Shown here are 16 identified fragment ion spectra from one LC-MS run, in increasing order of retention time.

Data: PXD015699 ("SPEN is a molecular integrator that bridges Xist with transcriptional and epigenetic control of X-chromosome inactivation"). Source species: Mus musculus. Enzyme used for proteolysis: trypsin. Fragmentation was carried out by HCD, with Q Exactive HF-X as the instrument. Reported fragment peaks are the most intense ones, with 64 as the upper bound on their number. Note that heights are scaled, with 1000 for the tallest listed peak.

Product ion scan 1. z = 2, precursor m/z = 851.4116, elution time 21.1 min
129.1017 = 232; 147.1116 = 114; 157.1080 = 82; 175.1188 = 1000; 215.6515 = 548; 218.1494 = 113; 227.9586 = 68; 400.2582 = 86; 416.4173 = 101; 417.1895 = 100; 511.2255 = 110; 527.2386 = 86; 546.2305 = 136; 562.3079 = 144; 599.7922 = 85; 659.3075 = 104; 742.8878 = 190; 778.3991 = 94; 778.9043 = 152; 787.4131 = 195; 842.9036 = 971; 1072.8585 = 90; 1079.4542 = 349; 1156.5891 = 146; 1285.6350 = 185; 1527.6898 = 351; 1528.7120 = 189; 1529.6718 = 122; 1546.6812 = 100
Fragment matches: 175.12 y1 | 562.31 y4 | 1156.59 y9 | 1285.64 y10 | 417.19 b3 | 546.23 b4 | 659.31 b5 | 1527.69 b12 | 157.11 y1-H2O | 1528.71 y12-NH3 | 842.90 precursor-NH3++
ID: RMEELHSQEMQKR [0.90]
PTMs: none
Mass error: -0.0 ppm
Protein's organism: Mus musculus

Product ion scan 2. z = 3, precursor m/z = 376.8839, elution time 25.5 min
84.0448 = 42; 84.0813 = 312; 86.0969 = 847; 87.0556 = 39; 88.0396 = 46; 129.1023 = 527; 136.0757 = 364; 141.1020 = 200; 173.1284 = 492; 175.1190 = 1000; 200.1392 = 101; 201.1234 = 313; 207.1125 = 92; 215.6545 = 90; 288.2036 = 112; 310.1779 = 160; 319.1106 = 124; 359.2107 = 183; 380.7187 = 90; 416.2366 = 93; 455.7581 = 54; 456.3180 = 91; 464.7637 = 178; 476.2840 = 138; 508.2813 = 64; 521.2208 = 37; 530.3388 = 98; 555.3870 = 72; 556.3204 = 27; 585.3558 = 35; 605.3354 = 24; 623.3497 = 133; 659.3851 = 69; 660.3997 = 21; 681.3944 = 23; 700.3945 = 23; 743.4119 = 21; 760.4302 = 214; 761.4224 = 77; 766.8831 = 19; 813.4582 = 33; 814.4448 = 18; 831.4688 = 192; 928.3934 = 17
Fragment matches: 175.12 y1 | 288.20 y2 | 530.34 y4 | 659.39 y5 | 760.43 y6 | 380.72 y6++ | 831.47 y7 | 416.24 y7++ | 464.76 y8++ | 310.18 y8+++ | 508.28 y9++ | 201.12 b2 | 200.14 y3-NH3++ | 743.41 y6-NH3 | 813.46 y7-H2O | 814.44 y7-NH3 | 455.76 y8-H2O++ | 173.13 a2 | 84.04 E-H2O immonium | 84.08 K-NH3 immonium | 86.10 L/I immonium | 87.06 N immonium
ID: LSPATENKLR [0.99]
PTMs: none
Mass error: -0.0 ppm
Protein's organism: Mus musculus

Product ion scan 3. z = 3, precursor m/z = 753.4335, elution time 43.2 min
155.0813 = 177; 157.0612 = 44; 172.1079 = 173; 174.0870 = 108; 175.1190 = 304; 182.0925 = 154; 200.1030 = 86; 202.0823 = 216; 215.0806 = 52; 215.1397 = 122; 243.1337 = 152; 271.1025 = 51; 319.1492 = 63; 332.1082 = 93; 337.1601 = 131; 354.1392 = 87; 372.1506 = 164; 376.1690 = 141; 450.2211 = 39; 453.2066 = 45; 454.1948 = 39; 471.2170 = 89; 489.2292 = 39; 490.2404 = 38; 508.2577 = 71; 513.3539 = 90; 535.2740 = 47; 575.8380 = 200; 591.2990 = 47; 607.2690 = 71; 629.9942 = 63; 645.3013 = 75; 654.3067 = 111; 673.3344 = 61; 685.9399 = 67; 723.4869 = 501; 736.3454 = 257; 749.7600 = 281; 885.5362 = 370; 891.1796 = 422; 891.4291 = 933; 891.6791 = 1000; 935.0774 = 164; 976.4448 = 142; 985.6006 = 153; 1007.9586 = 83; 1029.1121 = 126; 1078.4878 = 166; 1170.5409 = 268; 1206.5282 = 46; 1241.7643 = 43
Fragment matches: 175.12 y1 | 513.35 y4 | 723.49 y6 | 1241.76 y10 | 885.54 y15++ | 935.08 y16++ | 985.60 y17++ | 1029.11 y18++ | 202.08 b2 | 489.23 b5 | 271.10 b3-H2O | 372.15 b4-H2O | 471.22 b5-H2O | 174.09 a2
ID: NSSTVVVSDKYNLKPIPLKR [0.90]
PTMs: none
Mass error: -0.3 ppm
Protein's organism: Mus musculus

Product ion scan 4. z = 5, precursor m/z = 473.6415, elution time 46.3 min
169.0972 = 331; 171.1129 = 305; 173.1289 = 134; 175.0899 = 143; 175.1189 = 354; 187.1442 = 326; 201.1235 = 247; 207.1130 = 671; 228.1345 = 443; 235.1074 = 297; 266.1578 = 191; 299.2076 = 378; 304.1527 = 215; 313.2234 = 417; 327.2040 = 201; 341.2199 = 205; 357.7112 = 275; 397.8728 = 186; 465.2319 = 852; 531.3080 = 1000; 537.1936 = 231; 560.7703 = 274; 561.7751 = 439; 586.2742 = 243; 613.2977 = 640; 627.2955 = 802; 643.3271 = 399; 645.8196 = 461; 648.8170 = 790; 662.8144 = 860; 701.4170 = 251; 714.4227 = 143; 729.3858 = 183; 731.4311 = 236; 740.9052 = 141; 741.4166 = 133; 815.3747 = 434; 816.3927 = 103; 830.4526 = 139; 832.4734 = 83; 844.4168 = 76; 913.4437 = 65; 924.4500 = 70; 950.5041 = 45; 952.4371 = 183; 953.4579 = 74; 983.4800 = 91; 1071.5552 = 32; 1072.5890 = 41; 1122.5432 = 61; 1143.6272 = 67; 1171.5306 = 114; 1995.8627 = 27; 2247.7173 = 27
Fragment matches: 531.31 y4 | 266.16 y4++ | 701.42 y6 | 830.45 y7 | 1072.59 y9 | 1143.63 y10 | 740.91 y13++ | 537.19 b5
ID: GSYNDLSFVTHANKEGIPMRK [0.90]
PTMs: none
Mass error: +0.8 ppm
Protein's organism: Mus musculus

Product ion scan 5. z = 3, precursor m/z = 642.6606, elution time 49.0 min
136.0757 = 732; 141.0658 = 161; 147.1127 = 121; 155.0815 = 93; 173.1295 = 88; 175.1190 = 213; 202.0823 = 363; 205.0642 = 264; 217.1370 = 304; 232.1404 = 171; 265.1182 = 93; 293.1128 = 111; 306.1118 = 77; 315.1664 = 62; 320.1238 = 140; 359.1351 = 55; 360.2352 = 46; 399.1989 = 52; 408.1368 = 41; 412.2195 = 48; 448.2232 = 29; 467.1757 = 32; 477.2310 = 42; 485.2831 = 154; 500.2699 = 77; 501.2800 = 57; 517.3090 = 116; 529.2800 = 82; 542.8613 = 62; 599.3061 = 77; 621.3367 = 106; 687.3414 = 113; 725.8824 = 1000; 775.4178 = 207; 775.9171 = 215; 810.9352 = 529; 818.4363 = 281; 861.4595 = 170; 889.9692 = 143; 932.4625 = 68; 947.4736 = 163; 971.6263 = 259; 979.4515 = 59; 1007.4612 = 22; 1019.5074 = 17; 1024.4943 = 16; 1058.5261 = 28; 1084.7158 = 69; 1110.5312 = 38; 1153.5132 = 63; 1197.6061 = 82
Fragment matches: 175.12 y1 | 1197.61 y11 | 599.31 y11++ | 725.88 y13++ | 775.42 y14++ | 810.94 y15++ | 861.46 y16++ | 889.97 y17++ | 205.06 b2 | 306.11 b3 | 141.07 b2-CH4SO | 359.14 b4-H2O | 412.22 b5-CH4SO | 775.92 y14++ 13C
ID: M[+15.9949]GTAVPRPPQDMGQLGVR [0.90]
PTMs: oxidation on M1
Mass error: -0.6 ppm
Protein's organism: Mus musculus

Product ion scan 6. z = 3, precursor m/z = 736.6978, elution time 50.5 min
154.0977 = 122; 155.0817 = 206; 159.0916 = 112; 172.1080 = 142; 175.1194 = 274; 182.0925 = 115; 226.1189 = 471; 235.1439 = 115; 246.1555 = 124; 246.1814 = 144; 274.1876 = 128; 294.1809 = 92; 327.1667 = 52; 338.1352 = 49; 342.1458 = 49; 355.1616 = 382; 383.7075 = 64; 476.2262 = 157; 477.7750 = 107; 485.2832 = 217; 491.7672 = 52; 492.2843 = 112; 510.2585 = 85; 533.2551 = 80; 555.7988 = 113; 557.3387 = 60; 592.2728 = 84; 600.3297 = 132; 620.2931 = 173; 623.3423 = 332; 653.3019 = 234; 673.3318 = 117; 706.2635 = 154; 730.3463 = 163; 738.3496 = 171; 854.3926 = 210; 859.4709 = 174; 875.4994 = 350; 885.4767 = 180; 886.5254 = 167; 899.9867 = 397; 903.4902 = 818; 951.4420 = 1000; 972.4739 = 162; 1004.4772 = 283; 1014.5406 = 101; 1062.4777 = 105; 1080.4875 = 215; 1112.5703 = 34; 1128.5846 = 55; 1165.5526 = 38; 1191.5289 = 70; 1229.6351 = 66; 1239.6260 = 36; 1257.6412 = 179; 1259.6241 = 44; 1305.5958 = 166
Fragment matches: 246.18 y2 | 476.23 y4 | 533.26 y5 | 620.29 y6 | 854.39 y8 | 951.44 y9 | 1080.49 y10 | 1305.60 y12 | 653.30 y12++ | 557.34 b5 | 903.49 b9 | 1128.58 b11 | 1257.64 b12 | 1062.48 y10-H2O | 1191.53 y11-NH3 | 885.48 b9-H2O | 491.77 b10-H2O++ | 555.80 b11-H2O++ | 1239.63 b12-H2O | 875.50 a9 | 226.12 int PQ | 327.17 int TPQ | 355.16 int PQE
ID: SRLSLSTGTPQEPSFSGDDVK [0.90]
PTMs: none
Mass error: +0.4 ppm
Protein's organism: Mus musculus

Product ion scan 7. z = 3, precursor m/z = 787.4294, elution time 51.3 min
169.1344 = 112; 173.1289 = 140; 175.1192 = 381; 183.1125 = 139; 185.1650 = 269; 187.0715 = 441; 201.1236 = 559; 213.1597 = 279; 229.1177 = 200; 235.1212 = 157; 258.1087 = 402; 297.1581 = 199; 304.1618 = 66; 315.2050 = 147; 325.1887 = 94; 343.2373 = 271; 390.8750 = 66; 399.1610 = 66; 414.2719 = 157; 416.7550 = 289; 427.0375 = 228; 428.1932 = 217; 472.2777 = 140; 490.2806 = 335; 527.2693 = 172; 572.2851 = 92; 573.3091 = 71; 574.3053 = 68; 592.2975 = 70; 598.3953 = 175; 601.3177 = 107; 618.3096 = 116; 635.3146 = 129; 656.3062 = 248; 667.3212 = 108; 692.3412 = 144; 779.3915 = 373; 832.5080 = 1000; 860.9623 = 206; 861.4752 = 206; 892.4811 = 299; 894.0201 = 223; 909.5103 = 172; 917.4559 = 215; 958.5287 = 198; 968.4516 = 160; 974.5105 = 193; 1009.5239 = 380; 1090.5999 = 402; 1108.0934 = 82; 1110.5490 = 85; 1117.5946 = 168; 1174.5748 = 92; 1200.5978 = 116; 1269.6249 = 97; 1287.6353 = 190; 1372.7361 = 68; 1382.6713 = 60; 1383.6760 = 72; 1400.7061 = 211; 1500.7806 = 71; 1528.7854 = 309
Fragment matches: 343.24 y3 | 414.27 y4 | 598.40 y6 | 832.51 y8 | 416.76 y8++ | 229.12 b2 | 1200.60 b10 | 1287.64 b11 | 1400.71 b12 | 1528.79 b13 | 917.46 b16++ | 1009.52 b18++ | 472.28 y9-NH3++ | 527.27 b9-H2O++ | 592.30 b10-NH3++ | 1269.62 b11-H2O | 635.31 b11-H2O++ | 1383.68 b12-NH3 | 692.34 b12-NH3++ | 201.12 a2 | 1500.78 a13 | 490.28 int PHALA
ID: EVINRPFTNESLQPHALAPVK [0.90]
PTMs: none
Mass error: +0.7 ppm
Protein's organism: Mus musculus

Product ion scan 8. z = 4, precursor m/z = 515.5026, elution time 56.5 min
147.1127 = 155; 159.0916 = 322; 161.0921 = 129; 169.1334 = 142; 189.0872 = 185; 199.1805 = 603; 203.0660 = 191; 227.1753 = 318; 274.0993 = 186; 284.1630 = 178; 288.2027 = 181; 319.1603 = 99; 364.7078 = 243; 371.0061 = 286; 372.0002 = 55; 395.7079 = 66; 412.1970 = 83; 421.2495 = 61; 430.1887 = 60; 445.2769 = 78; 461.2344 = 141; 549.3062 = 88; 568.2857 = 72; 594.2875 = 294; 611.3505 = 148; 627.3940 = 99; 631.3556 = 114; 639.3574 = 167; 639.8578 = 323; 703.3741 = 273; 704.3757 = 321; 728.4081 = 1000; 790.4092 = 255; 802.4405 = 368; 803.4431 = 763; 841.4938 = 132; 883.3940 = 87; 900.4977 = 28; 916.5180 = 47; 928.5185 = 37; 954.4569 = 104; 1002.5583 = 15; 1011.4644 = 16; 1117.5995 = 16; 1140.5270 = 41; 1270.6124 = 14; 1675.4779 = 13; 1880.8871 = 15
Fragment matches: 147.11 y1 | 319.16 y3 | 594.29 y5 | 790.41 y7 | 395.71 y7++ | 203.07 b2 | 954.46 b9 | 430.19 y4-NH3 | 159.09 W immonium
ID: SDAIGPREQWEPVFQDGK [0.90]
PTMs: none
Mass error: +0.3 ppm
Protein's organism: Mus musculus
Probable second peptide in the scan: TSLPWQGLK (2+, m/z 515.29): 189.09 b2 | 445.28 y4 | 631.36 y5 | 728.41 y6 | 841.49 y7 | 928.52 y8

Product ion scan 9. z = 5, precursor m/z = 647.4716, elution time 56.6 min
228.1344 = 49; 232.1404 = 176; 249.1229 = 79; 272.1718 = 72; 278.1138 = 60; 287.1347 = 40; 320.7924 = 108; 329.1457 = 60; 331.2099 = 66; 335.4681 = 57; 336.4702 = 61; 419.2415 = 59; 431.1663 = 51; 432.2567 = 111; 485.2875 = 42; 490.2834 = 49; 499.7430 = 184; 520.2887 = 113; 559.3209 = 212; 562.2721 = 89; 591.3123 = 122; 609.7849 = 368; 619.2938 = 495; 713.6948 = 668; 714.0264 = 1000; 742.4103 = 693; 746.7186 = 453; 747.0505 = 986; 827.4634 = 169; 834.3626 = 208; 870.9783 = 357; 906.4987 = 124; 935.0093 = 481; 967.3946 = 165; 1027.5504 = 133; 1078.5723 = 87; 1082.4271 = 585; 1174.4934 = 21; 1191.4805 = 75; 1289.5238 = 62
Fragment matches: 232.14 y2 | 499.74 y9++ | 609.78 y11++ | 834.36 y15++ | 562.27 b6 | 619.29 b7 | 1174.49 b12 | 1289.52 b13
ID: RGAYGGGYGGYDDYNGYNDGYGFGSDRFGR [0.90]
PTMs: none
Mass error: -2.5 ppm
Protein's organism: Mus musculus

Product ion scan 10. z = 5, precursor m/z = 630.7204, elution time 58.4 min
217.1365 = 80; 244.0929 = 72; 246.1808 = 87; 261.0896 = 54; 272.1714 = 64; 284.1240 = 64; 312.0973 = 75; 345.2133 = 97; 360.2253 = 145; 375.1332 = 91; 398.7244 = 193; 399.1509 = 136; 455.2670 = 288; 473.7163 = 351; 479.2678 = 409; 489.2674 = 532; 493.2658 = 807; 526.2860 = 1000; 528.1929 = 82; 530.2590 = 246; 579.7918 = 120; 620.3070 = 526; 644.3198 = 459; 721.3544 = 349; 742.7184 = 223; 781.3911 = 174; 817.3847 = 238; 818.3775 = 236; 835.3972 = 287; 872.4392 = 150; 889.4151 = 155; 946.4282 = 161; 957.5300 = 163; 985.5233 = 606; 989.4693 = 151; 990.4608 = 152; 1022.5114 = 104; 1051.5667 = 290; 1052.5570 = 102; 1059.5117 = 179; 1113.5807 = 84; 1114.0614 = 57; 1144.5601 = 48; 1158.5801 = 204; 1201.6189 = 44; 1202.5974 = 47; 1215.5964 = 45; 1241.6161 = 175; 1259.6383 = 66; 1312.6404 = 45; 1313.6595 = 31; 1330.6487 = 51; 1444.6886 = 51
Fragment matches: 246.18 y2 | 360.23 y3 | 489.27 y4 | 620.31 y5 | 721.35 y6 | 835.40 y7 | 872.44 b8 | 985.52 b9 | 493.27 b9++ | 644.32 b18+++ | 1022.51 b19++ | 817.38 y7-H2O | 818.38 y7-NH3 | 889.42 y8-NH3 | 989.47 y9-H2O | 990.46 y9-NH3 | 1201.62 y11-H2O | 1202.60 y11-NH3 | 1114.06 b21-NH3++ | 957.53 a9 | 244.09 int EN | 261.09 int ME | 284.12 int PGE | 375.13 int MEN | 399.15 int PGED | 528.19 int PGEDE
ID: VGRKDGQMLPGEDEPLHALVTANTMENVK [0.90]
PTMs: none
Mass error: +0.3 ppm
Protein's organism: Mus musculus

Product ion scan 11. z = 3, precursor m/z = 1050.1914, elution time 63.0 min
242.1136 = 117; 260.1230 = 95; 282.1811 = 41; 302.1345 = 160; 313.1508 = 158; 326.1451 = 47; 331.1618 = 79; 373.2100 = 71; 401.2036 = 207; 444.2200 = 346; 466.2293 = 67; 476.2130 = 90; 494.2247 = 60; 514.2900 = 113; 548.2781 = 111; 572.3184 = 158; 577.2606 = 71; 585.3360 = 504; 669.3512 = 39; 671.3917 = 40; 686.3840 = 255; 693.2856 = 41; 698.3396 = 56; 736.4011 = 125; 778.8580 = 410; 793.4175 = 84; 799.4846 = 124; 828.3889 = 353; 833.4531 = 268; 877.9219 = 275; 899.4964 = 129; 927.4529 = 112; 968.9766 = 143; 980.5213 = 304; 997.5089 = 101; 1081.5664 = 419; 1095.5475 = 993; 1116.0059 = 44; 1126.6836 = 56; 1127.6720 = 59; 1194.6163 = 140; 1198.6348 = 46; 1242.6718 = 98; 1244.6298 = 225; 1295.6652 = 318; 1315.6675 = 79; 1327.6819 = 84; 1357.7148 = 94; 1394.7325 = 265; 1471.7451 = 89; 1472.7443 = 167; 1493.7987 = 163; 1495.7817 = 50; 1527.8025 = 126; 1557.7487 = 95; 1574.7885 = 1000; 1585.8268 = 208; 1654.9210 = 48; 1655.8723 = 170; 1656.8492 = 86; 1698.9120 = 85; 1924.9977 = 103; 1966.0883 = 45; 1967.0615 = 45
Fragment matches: 736.40 y6 | 1095.55 y9 | 548.28 y9++ | 1194.62 y10 | 1295.67 y11 | 1394.73 y12 | 1493.80 y13 | 997.51 b9 | 778.86 b15++ | 828.39 b16++ | 877.92 b17++ | 927.45 b18++ | 968.98 b19-H2O++ | 1574.79 precursor++ | 693.29 int PFDFGE
ID: MKETAHSVLGSDANDVVVTVPFDFGEKQK [0.90]
PTMs: none
Mass error: -0.7 ppm
Protein's organism: Mus musculus
Probable second peptide in the scan: SVDVILDDDLVDKVKPGDR (2+, m/z 1049.56): 302.13 b3 | 401.20 b4 | 444.22 y4 | 514.29 b5 | 572.32 y5 | 799.48 y7 | 1471.75 y13

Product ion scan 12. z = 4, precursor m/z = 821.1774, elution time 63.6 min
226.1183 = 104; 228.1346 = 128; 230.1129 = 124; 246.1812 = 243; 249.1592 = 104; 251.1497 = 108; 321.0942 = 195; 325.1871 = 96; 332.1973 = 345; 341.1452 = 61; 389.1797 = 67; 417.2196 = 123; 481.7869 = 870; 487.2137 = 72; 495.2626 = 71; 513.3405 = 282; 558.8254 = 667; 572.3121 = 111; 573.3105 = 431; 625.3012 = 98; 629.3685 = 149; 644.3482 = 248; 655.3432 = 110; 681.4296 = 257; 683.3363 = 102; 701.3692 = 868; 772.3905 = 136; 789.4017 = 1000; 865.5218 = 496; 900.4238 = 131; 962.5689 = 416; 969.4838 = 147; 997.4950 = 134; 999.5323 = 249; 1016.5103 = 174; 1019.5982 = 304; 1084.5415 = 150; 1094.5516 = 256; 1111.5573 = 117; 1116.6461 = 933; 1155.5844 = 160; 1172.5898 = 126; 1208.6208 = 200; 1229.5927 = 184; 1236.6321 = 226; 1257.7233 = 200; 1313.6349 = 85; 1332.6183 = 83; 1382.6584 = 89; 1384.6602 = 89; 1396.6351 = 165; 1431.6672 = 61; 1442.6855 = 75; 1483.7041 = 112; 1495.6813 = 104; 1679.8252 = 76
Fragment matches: 246.18 y2 | 513.34 y5 | 681.43 y7 | 865.52 y9 | 962.57 y10 | 481.79 y10++ | 1019.60 y11 | 1116.65 y12 | 558.83 y12++ | 332.20 b3 | 495.26 b4 | 1382.66 b13 | 1483.70 b14 | 1679.83 b16 | 683.34 b13-NH3++ | 226.12 int APG | 228.13 int VGA | 230.11 int TQ | 325.19 int PVGA
ID: AFLYESATQASGRTPVGAEQTPGPPSPAPGLVK [0.90]
PTMs: none
Mass error: +2.3 ppm
Protein's organism: Mus musculus

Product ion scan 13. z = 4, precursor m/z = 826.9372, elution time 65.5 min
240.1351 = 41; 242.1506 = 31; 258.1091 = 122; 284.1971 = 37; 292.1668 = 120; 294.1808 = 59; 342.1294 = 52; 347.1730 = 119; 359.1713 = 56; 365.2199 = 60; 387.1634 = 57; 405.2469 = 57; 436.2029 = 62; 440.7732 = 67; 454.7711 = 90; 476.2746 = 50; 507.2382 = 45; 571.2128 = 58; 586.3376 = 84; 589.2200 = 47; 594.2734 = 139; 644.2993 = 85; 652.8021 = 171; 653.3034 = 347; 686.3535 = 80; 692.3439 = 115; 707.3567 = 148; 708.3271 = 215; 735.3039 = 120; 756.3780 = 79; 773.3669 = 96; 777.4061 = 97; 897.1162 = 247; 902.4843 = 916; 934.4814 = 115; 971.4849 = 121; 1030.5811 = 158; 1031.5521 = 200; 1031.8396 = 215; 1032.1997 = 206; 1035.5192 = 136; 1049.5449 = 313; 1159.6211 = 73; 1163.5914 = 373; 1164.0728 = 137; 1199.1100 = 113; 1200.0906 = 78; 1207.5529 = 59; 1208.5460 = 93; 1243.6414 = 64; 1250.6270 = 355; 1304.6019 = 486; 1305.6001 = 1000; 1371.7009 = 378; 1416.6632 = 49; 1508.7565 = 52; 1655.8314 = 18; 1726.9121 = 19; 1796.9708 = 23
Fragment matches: 436.20 y4 | 507.24 y5 | 594.27 y6 | 707.36 y7 | 1030.58 y10 | 1159.62 y11 | 1371.70 y13 | 686.35 y13++ | 1508.76 y14 | 1655.83 y15 | 1163.59 y22++ | 1199.11 y23++ | 934.48 y27+++ | 454.77 b8++ | 1796.97 b17 | 342.13 int PDE | 405.25 int LYK
ID: VLYKLPGHAGSINEVAFHPDEPIILSASSDK [0.90]
PTMs: none
Mass error: +1.7 ppm
Protein's organism: Mus musculus
Probable second peptide in the scan: EGAFSNFPISEETVK (2+, m/z 827.90): 258.11 b3 | 476.27 y4 | 692.34 y6 | 902.48 y8 | 1049.54 y9 | 1250.63 y11

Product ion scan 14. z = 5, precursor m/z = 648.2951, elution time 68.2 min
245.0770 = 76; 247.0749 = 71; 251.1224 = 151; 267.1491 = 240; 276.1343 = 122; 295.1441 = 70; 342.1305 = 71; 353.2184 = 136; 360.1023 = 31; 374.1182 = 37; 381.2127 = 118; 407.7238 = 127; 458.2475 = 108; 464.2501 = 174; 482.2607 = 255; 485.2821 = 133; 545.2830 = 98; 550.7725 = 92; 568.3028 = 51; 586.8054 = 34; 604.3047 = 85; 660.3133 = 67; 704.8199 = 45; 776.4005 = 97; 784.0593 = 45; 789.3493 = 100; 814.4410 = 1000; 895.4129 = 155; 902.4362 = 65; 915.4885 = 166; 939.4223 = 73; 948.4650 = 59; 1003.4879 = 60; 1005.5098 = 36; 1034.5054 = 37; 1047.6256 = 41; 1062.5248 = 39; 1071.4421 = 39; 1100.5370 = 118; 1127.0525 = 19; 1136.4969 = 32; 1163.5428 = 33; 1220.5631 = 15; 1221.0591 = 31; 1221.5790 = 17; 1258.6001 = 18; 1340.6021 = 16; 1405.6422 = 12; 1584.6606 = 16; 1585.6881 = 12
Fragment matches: 545.28 y4 | 660.31 y5 | 789.35 y6 | 902.44 y7 | 1003.49 y8 | 1100.54 y9 | 550.77 y9++ | 1258.60 y11 | 1220.56 y20++ | 895.41 y22+++ | 276.13 b3 | 1221.06 y20++ 13C
ID: GAFFMDEDEEVYKRDFSAPTLEDHFNK [0.90]
PTMs: none
Mass error: -0.2 ppm
Protein's organism: Mus musculus

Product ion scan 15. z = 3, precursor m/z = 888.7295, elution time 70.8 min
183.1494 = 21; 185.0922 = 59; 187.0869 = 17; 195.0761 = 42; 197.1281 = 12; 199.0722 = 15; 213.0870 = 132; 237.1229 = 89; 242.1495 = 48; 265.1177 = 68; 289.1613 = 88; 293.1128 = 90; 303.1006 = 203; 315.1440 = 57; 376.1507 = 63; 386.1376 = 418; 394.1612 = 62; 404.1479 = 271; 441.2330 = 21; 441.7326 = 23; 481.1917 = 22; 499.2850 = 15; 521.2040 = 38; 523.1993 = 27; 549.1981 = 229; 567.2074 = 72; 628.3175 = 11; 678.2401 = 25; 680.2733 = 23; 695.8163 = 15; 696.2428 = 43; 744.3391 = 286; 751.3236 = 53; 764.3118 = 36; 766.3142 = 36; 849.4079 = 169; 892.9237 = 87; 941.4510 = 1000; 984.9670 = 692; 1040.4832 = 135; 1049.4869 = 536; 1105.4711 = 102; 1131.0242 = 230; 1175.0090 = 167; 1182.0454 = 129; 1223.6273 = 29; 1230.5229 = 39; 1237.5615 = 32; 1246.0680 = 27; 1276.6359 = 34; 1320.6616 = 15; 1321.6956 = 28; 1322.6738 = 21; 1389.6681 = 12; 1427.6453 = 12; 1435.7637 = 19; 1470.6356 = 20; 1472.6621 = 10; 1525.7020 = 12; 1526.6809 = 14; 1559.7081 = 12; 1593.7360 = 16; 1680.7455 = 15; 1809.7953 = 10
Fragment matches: 289.16 y2 | 680.27 y5 | 751.32 y6 | 1105.47 y10 | 695.82 y12++ | 744.34 y13++ | 849.41 y15++ | 941.45 y17++ | 984.97 y18++ | 1049.49 y19++ | 1131.02 y20++ | 1246.07 y22++ | 303.10 b2 | 404.15 b3 | 567.21 b4 | 696.24 b5 | 1559.71 b13 | 892.92 b16++ | 1470.64 y13-NH3 | 1040.48 y19-H2O++ | 1237.56 y22-NH3++ | 386.14 b3-H2O | 549.20 b4-H2O | 678.24 b5-H2O | 376.15 a3 | 185.09 int SP | 237.12 int TY-CO | 265.12 int TY | 293.11 int YE | 394.16 int ETY | 481.19 int TYES | 523.20 int ETYE
ID: [+42.0106]-METYESPSPLPREPAGEAMMENR [0.99]
PTMs: acetylation on the N-terminus
Mass error: +0.0 ppm
Protein's organism: Mus musculus

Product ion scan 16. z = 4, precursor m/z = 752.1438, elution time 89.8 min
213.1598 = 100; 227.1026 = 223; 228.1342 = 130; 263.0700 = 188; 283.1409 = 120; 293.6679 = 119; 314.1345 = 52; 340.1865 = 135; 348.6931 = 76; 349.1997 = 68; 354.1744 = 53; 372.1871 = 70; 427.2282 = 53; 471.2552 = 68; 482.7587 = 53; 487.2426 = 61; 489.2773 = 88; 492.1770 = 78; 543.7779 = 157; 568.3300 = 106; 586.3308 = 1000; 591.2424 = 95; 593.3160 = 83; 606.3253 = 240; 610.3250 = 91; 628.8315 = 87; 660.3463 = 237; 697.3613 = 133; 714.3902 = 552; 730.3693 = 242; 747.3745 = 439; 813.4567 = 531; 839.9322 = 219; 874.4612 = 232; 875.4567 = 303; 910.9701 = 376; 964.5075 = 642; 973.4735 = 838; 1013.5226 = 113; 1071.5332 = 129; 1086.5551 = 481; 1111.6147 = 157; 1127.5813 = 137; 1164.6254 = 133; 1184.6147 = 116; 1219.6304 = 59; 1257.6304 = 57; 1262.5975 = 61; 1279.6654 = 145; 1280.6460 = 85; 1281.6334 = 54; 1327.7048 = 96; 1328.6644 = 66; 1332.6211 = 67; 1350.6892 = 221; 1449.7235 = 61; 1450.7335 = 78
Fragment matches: 964.51 y8 | 482.76 y8++ | 1164.63 y10 | 1279.67 y11 | 427.23 y11+++ | 1350.69 y12 | 839.93 y16++ | 875.46 y17++ | 910.97 y18++ | 660.35 b5 | 747.37 b6 | 973.47 b8 | 487.24 b8++ | 1086.56 b9 | 543.78 b9++ | 593.32 b10++ | 628.83 b11++ | 1327.70 b12 | 213.16 int LV | 227.10 int PE | 314.13 int SPE | 340.19 int PEL | 372.19 int DKQ
ID: RNEFLSPELVAAASAVADSLPFDKQTTK [0.90]
PTMs: none
Mass error: -1.5 ppm
Protein's organism: Mus musculus